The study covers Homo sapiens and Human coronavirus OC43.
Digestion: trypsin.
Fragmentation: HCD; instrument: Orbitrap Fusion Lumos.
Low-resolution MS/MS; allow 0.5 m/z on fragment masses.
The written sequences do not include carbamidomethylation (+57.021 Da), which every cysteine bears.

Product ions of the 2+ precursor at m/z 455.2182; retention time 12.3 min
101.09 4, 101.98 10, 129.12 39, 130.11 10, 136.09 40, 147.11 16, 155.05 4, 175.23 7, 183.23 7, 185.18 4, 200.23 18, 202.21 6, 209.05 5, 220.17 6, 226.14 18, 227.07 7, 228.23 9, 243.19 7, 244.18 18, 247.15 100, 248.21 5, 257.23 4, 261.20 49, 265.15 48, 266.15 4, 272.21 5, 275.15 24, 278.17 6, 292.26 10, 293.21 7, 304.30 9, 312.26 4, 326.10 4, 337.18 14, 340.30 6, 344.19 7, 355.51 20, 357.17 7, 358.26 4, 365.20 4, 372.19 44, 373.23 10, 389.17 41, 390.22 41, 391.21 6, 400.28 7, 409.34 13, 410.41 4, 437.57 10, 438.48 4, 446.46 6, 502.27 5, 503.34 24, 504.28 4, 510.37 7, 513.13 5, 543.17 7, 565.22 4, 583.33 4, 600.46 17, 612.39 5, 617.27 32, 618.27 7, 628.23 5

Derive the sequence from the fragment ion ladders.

Precursor (2+) at m/z 455.2182: neutral mass 908.422 Da.

y ladder (C-terminus first), start = water + proton (19.018):
y1 147.11: +128.09 = K/Q
y2 261.20: +114.09 = N
y3 390.22: +129.02 = E
y4 503.34: +113.12 = L/I
y5 617.27: +113.93 = N
Delta mass, final y ion to intact peptide (MH+): 292.16 = tentatively E + Y, order unknown

Putting the steps together: {292.16}NLEN(K/Q). This is not a full sequence. L = Leu or Ile.

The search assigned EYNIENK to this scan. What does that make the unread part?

292.16 = EY (calculated 292.106)
Total: 908.424 Da calculated, 908.422 Da from the precursor.

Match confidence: 0.99
Peaks accounted for:
101.98  a_1
129.12  y_1-H2O
136.09  imm(Y)
147.11  y_1
244.18  y_2-NH3
261.20  y_2
265.15  a_2
275.15  b_2-H2O
372.19  y_3-H2O
389.17  b_3-H2O
390.22  y_3
391.21  y_3+i
502.27  b_4-H2O
503.34  y_4
504.28  y_4+i
617.27  y_5
618.27  y_5+i